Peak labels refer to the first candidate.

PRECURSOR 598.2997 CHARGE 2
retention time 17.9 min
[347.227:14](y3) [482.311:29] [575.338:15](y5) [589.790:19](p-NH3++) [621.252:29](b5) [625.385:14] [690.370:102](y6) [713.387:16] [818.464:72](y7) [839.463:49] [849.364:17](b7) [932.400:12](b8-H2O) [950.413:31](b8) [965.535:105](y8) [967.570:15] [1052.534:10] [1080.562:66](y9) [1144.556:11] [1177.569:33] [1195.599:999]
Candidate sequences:
  DDFKDLDTVK, probability 0.99
Mods: none | Monoisotopic mass: 1194.5768 Da | Error: +6.7 ppm | Share of listed intensity explained: 29% | Bonds covered: 7 of 9 | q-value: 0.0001 | Neutral mass: 1194.585 Da

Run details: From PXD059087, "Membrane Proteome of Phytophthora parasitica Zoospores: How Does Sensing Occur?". Sample origin: Phytophthora nicotianae. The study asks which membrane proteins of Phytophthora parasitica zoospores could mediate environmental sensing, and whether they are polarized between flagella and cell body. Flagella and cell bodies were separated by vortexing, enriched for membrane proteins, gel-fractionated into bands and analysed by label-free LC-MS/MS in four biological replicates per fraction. Sample conditions: material: zoospore flagella membrane fraction; time: zoospore stage; medium: V8 liquid medium, then 2% water agar for 7 days, zoospores released in water; extract: membrane-enriched (Mem-PER), SDS-PAGE gel band in-gel tryptic digest. Proteolysis: trypsin. The instrument used was timsTOF Pro.